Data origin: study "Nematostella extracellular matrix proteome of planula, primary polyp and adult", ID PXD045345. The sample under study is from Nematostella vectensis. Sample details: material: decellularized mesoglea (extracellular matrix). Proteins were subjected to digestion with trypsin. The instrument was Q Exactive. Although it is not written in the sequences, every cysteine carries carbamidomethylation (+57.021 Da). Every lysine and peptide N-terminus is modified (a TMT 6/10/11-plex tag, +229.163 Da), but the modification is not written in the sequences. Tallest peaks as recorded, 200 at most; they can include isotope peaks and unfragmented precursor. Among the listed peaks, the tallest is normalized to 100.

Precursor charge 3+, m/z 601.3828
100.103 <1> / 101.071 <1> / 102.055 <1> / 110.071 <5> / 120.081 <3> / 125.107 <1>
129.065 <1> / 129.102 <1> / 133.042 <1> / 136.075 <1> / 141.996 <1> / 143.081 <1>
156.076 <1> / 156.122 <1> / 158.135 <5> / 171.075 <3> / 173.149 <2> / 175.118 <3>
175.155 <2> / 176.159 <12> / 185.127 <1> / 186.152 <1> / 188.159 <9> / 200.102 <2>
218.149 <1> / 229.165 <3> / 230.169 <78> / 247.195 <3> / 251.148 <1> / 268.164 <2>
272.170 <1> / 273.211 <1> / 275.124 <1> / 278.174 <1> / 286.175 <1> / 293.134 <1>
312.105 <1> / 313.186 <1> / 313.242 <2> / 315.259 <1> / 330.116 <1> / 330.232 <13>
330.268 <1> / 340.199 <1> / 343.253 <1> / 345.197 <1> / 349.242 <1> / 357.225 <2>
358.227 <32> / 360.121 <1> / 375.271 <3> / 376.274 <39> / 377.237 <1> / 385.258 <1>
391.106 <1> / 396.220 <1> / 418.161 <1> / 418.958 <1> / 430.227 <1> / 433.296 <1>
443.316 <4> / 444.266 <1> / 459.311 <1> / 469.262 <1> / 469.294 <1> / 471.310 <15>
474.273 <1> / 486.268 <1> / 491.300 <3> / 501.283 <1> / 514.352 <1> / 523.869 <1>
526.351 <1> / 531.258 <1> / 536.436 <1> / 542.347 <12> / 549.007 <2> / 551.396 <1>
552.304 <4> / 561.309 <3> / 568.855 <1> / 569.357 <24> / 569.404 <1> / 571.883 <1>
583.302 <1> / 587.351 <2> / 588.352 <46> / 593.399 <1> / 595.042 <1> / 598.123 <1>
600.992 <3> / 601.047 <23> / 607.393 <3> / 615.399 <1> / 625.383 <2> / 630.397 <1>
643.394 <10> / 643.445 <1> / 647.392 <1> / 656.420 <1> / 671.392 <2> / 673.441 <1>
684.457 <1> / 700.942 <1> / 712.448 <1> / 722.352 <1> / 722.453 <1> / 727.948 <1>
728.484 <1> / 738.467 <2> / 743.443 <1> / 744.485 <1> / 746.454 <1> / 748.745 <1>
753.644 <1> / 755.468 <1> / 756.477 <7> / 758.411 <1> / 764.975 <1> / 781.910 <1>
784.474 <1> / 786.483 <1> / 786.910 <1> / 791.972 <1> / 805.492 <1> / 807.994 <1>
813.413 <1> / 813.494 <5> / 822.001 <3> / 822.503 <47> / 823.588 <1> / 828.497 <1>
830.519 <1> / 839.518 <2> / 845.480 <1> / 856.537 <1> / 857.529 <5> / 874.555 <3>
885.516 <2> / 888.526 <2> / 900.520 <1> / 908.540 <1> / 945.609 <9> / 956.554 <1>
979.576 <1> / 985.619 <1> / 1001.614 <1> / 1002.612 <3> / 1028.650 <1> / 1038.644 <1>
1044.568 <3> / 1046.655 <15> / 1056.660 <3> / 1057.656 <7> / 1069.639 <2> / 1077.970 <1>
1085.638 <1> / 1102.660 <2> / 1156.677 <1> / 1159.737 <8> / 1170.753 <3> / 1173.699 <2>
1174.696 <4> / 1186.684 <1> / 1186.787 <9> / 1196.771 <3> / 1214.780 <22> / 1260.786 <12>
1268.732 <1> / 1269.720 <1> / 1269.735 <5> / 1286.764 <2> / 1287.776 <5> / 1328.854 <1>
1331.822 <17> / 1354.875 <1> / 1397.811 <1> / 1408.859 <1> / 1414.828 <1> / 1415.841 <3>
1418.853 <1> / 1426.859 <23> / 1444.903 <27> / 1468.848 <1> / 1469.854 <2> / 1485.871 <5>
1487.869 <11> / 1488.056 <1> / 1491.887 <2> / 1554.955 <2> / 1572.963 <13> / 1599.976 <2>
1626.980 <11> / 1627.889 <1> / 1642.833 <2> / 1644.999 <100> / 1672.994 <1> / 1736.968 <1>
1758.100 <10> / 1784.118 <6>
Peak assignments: 376.274 y1 +K; 491.300 y2 +D; 588.352 y3 +P; 945.609 y4 +K; 1046.655 y5 +T; 1159.737 y6 +L; 1260.786 y7 +T; 1331.822 y8 +A; 1444.903 y9 +L; 358.227 b1 +Q; 471.310 b2 +L; 542.347 b3 +A; 643.394 b4 +T; 756.477 b5 +L; 857.529 b6 +T; 1214.780 b7 +K; 656.420 b8(2+) +P; 1426.859 b9 +D; 474.273 y2-NH3; 1028.650 y5-H2O; 625.383 b4-H2O; 738.467 b5-H2O; 839.518 b6-H2O; 1196.771 b7-H2O; 1408.859 b9-H2O; 330.232 a1; 443.316 a2; 514.352 a3; 615.399 a4; 728.484 a5; 1186.787 a7; 185.127 internal-LA; 268.164 internal-LAT-H2O; 286.175 internal-LAT; 459.311 internal-TK; 671.392 internal-TKPD; 673.441 internal-TLTK; 101.071 immonium Q; 230.169 whole tag
Candidates: {"QLATLTKPDK": "very strong, 99%"}
Mods: only the fixed ones | Source protein: MACPF domain-containing protein (NEMVEDRAFT_v1g196263, A7RF41) | Protein positions: 666-675 | Order not fixed by the main ion series: none